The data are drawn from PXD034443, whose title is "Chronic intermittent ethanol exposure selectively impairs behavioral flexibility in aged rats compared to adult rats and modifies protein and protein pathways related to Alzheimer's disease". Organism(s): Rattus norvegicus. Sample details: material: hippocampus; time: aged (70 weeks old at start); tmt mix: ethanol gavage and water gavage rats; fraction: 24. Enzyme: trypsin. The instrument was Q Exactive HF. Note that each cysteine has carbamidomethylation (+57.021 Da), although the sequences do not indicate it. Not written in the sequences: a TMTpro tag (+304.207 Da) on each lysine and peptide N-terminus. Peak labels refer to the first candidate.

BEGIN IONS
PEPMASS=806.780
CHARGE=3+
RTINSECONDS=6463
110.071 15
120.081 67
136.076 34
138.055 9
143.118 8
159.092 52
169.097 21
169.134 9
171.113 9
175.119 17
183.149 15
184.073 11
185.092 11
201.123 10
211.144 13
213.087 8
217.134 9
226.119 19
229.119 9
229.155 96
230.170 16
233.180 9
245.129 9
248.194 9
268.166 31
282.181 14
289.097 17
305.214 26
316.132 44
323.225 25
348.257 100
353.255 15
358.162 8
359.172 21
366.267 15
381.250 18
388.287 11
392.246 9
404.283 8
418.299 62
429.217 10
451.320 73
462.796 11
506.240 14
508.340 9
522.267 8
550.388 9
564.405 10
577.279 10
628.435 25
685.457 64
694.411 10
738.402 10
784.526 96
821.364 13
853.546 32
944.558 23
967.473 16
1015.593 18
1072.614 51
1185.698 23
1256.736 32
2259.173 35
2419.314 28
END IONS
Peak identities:
229.155  y(2)
418.299  b(1)
628.435  b(3)
685.457  b(4)
784.526  b(5)
944.558  b(6)
1015.593  b(7)
1072.614  b(8)
1185.698  b(9)
1256.736  b(10)
211.144  y(2)-H2O
268.166  internal-PLG
282.181  internal-IAP
289.097  internal-CAG
316.132  internal-PAM(+15.99)
359.172  internal-PFN
429.217  internal-PAM(+15.99)I
506.240  internal-PFNF
120.081  imm F
305.214  whole tag
Peptide: LPLGVCAGIAPFNFPAM(+15.99)IPL
Certainty: 75%
Other possibilities: LPLGVCAGIAP(+15.99)FNFPAMIPL, 10%; LPLGVCAGIAPFNFP(+15.99)AMIPL, 10%
The site of the modification is ambiguous.
Protein's organism: Rattus norvegicus; Neutral mass: 2417.318 Da